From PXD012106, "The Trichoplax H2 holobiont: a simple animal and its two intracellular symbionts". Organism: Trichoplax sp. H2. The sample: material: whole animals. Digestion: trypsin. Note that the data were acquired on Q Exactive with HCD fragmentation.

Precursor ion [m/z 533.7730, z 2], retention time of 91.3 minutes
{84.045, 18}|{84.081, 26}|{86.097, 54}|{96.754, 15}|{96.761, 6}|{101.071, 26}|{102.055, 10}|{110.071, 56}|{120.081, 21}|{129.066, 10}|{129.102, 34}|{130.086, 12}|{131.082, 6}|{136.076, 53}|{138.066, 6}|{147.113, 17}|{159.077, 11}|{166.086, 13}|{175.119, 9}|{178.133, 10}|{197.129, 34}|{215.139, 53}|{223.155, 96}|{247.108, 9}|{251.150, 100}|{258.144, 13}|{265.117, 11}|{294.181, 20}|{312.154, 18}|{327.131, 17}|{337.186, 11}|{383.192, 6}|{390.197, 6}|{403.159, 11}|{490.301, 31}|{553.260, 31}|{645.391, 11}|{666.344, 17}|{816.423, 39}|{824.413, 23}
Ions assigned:
84.05	E-H2O immonium
84.08	K-NH3 immonium
86.10	L/I immonium
102.06	a1
129.10	y1-H2O
130.09	y1-NH3
136.08	Y immonium
147.11	y1
215.14	a2
258.14	y2-H2O
312.15	b3-H2O
383.19	b4-H2O
390.20	y3
553.26	y4
666.34	y5
824.41	y7
Best match: EISAIYNEK (prob. 0.99)
Elemental formula: C47H75N11O17; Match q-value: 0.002; Protein: K Homology domain-containing protein (TRIADDRAFT_26766, B3S083); Location: 259-267; Observed mass: 1065.531 Da; Residues the ladder does not order: E1-I2, S3-A4, N7-E8